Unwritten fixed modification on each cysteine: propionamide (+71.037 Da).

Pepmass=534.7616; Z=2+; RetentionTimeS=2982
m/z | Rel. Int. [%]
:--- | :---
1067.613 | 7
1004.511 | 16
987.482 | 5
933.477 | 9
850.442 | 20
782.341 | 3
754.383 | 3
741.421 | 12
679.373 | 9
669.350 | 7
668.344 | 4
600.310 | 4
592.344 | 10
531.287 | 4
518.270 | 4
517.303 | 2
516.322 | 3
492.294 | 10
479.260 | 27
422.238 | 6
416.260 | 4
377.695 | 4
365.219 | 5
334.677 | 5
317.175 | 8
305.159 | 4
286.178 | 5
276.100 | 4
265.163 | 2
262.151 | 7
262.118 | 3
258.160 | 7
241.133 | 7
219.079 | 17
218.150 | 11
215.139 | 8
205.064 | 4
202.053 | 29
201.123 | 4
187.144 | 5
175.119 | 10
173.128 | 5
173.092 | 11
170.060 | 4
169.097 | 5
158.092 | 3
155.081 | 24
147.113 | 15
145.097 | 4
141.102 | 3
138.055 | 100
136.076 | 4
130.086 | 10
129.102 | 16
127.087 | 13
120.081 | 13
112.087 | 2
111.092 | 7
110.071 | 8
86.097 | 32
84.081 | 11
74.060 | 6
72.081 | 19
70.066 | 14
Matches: {"AM(ox)GNSLGGFAK": "very high, 99%"}
Modifications: oxidation on M2 | Monoisotopic mass: 1067.5070 Da | Mass error: +1.6 ppm | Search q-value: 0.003 | Source protein: Beta-galactosidase (lacZ, P00722) | Protein positions: 542-552 | Specificity: one end was not made by the enzyme | Residues whose order the peaks leave open: A1-M2
Peak labels:
m/z 84.081: K-NH3 immonium
m/z 86.097: L/I immonium
m/z 120.081: F immonium
m/z 129.102: y1-H2O
m/z 130.086: y1-NH3
m/z 147.113: y1
m/z 155.081: b2-CH4SO
m/z 201.123: y2-NH3
m/z 218.150: y2
m/z 219.079: b2
m/z 262.118: int(GGF)
m/z 276.100: b3
m/z 365.219: y3
m/z 422.238: y4
m/z 479.260: y5
m/z 592.344: y6
m/z 679.373: y7
m/z 850.442: y9
m/z 933.477: y10-CH4SO

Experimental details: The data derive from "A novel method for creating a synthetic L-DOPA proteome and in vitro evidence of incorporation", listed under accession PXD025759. This sample is of Homo sapiens origin. Recorded for this sample: strain: SH-SY5Y; material: cell lysate tryptic digest (pooled, untreated cells); treatment: tyrosinase conversion; dose: tyrosinase:peptide 1:1. The enzyme used for digestion was trypsin. Instrument: Q Exactive.